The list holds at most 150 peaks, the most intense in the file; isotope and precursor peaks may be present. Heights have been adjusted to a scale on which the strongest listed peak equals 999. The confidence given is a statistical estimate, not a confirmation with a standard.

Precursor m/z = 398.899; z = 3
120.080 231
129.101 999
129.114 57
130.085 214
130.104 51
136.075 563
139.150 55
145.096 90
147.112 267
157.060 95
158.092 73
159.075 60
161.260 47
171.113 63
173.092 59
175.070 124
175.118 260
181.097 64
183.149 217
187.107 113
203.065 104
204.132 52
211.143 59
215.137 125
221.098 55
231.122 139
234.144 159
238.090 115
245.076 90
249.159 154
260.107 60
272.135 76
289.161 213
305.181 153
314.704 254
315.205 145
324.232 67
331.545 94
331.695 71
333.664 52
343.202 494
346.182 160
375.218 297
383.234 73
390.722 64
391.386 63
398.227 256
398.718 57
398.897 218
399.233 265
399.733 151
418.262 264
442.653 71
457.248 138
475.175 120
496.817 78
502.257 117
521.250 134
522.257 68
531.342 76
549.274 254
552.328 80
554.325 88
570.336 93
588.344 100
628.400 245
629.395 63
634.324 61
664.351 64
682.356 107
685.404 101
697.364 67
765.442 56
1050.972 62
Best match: SDVKHPILASK (very high)
Formula: C53H91N15O16; Monoisotopic mass: 1193.6768 Da; Share of listed intensity explained: 40%; Source protein: J domain-containing protein (dnj-25, A0A486WXP9); Precursor neutral mass: 1193.675 Da
Peak labels:
ion	m/z
y1-H2O	129.101
y1-NH3	130.085
y1-H2O 13C	130.104
y1	147.112
a2	175.070
b2	203.065
y2	234.144
y3	305.181
y6++	314.704
y6++ 13C	315.205
y9+++	331.545
y7++	383.234
prec+++	398.897
prec+++ 13C	399.233
y4	418.262
y9++	496.817
y5	531.342
b5-H2O	549.274
y10++	554.325
y6	628.400
b6	664.351

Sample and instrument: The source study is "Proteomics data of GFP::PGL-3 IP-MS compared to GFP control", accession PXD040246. The sample was obtained from Caenorhabditis elegans. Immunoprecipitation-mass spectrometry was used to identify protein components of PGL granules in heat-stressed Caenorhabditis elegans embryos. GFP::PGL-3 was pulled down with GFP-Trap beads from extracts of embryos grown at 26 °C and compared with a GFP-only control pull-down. Experimental condition: material: embryos; treatment: heat stress (26 °C); extract: GFP-Trap immunoprecipitation. For digestion, trypsin was used. The fragmentation method was HCD, and the measurements were made on Orbitrap Exploris 480.